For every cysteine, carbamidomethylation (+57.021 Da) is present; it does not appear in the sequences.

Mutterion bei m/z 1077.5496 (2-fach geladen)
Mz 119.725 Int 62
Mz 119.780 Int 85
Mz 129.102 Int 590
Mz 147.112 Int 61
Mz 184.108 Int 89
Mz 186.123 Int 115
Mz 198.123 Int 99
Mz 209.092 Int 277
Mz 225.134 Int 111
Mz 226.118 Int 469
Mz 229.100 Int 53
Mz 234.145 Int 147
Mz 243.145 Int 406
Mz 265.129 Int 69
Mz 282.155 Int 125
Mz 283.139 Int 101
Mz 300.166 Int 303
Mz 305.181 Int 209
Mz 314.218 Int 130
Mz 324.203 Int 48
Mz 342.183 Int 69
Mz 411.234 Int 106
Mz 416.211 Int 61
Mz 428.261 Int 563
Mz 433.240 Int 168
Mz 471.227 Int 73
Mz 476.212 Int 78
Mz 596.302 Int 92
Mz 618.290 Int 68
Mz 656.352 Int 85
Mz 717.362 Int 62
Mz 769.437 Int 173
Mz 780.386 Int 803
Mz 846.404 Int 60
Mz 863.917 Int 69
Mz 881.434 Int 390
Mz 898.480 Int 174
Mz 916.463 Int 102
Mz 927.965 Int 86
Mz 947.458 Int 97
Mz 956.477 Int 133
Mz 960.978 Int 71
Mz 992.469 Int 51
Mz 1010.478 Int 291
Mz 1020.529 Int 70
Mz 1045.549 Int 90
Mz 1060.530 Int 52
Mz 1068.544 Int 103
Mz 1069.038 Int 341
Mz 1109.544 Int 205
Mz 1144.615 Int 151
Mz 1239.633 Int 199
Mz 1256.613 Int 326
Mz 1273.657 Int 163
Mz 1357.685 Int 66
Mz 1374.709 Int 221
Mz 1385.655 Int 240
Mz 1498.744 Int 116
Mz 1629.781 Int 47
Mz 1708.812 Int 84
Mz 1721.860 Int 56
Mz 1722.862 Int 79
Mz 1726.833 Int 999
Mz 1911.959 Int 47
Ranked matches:
1. NKGKPMLEFVETPSYQASK 0.99
Elemental formula: C96H152N24O30S
Calculated mass: 2153.0827 Da
Precursor error: +0.9 ppm
Matched intensity: 90%
From protein: Nebulette (NEBL, O76041)
Location: 346-364
Species: Homo sapiens
Precursor neutral mass: 2153.085 Da
Interpreted peaks:
Mz 119.725 Int 62 (?)
Mz 119.780 Int 85 (?)
Mz 129.102 Int 590 (y1-H2O)
Mz 147.112 Int 61 (y1)
Mz 184.108 Int 89 (?)
Mz 186.123 Int 115 (int(KG))
Mz 198.123 Int 99 (?)
Mz 209.092 Int 277 (?)
Mz 225.134 Int 111 (b2-H2O)
Mz 226.118 Int 469 (b2-NH3)
Mz 229.100 Int 53 (int(PM))
Mz 234.145 Int 147 (y2)
Mz 243.145 Int 406 (b2)
Mz 265.129 Int 69 (?)
Mz 282.155 Int 125 (b3-H2O)
Mz 283.139 Int 101 (b3-NH3)
Mz 300.166 Int 303 (b3)
Mz 305.181 Int 209 (y3)
Mz 314.218 Int 130 (int(KGK))
Mz 324.203 Int 48 (?)
Mz 342.183 Int 69 (int(PML))
Mz 411.234 Int 106 (b4-NH3)
Mz 416.211 Int 61 (y4-NH3)
Mz 428.261 Int 563 (b4)
Mz 433.240 Int 168 (y4)
Mz 471.227 Int 73 (int(PMLE))
Mz 476.212 Int 78 (int(PSYQ))
Mz 596.302 Int 92 (y5)
Mz 618.290 Int 68 (int(PMLEF))
Mz 656.352 Int 85 (b6)
Mz 717.362 Int 62 (int(PMLEFV))
Mz 769.437 Int 173 (b7)
Mz 780.386 Int 803 (y7)
Mz 846.404 Int 60 (?)
Mz 863.917 Int 69 (y15 2+)
Mz 881.434 Int 390 (y8)
Mz 898.480 Int 174 (b8)
Mz 916.463 Int 102 (b16-H2O 2+)
Mz 927.965 Int 86 (y16 2+)
Mz 947.458 Int 97 (?)
Mz 956.477 Int 133 (y17 2+)
Mz 960.978 Int 71 (b17 2+)
Mz 992.469 Int 51 (y9-H2O)
Mz 1010.478 Int 291 (y9)
Mz 1020.529 Int 70 (y18 2+)
Mz 1045.549 Int 90 (b9)
Mz 1060.530 Int 52 (?)
Mz 1068.544 Int 103 (parent-H2O 2+)
Mz 1069.038 Int 341 (parent-NH3 2+)
Mz 1109.544 Int 205 (y10)
Mz 1144.615 Int 151 (b10)
Mz 1239.633 Int 199 (?)
Mz 1256.613 Int 326 (y11)
Mz 1273.657 Int 163 (b11)
Mz 1357.685 Int 66 (b12-NH3)
Mz 1374.709 Int 221 (b12)
Mz 1385.655 Int 240 (y12)
Mz 1498.744 Int 116 (y13)
Mz 1629.781 Int 47 (y14)
Mz 1708.812 Int 84 (y15-H2O)
Mz 1721.860 Int 56 (b15)
Mz 1722.862 Int 79 (b15 iso1)
Mz 1726.833 Int 999 (y15)
Mz 1911.959 Int 47 (y17)

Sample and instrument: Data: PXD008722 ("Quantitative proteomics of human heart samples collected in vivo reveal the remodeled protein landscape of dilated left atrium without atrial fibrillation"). The sample was taken from Homo sapiens. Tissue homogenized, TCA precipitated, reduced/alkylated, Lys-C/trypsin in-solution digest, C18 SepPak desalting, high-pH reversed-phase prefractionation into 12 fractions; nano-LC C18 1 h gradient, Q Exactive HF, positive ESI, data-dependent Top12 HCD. Cleavage enzyme: trypsin. How were the ions fragmented? By HCD.